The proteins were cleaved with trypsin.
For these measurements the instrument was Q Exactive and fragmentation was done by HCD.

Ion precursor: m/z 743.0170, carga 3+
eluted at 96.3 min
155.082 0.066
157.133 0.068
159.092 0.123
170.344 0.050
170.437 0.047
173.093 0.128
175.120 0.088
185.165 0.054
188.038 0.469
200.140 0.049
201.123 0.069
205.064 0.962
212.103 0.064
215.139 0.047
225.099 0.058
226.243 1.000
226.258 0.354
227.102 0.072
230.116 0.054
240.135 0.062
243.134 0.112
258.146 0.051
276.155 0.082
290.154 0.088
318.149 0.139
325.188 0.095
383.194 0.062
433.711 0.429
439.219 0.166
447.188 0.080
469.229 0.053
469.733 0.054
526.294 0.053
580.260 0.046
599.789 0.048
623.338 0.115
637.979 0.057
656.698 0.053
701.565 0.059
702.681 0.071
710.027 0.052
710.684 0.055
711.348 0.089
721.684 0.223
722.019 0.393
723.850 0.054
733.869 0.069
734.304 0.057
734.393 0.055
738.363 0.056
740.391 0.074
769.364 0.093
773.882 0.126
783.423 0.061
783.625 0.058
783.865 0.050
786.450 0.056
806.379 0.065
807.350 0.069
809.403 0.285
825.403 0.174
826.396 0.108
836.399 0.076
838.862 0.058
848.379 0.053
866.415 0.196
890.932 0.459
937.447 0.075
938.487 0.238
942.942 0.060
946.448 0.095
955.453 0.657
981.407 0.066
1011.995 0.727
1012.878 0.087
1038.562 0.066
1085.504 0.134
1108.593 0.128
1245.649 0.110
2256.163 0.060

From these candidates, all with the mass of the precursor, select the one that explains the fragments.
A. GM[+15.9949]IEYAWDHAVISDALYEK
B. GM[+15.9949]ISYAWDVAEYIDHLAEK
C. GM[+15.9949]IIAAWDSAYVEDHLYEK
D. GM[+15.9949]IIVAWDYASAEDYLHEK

Which one? A, GM[+15.9949]IEYAWDHAVISDALYEK. In terms of matched b and y ions, the counts are 17 for A, 6 for B, 7 for C and 7 for D.

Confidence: 0.99
Fragment annotation: 276.155 = y_2+ +EK, 439.219 = y_3+ +Y, 623.338 = y_5+ +AL, 738.363 = y_6+ +D, 825.403 = y_7+ +S, 938.487 = y_8+ +I, 1108.593 = y_10+ +AV, 1245.649 = y_11+ +H, 773.882 = y_13++ +WD, 809.403 = y_14++ +A, 890.932 = y_15++ +Y, 955.453 = y_16++ +E, 1011.995 = y_17++ +I, 1085.504 = y_18++ +M[+15.9949], 205.064 = b_2+ +GM[+15.9949], 318.149 = b_3+ +I, 447.188 = b_4+ +E, 258.146 = y_2-H2O+, 946.448 = y_16-H2O++, 383.194 = b_4-CH4SO+, 290.154 = a_3+, 721.684 = p-CH4SO+++, 201.123 = internal-IS, 215.139 = internal-IE-CO, 243.134 = internal-IE, 159.092 = imm W, 722.019 = p-CH4SO+++ 13C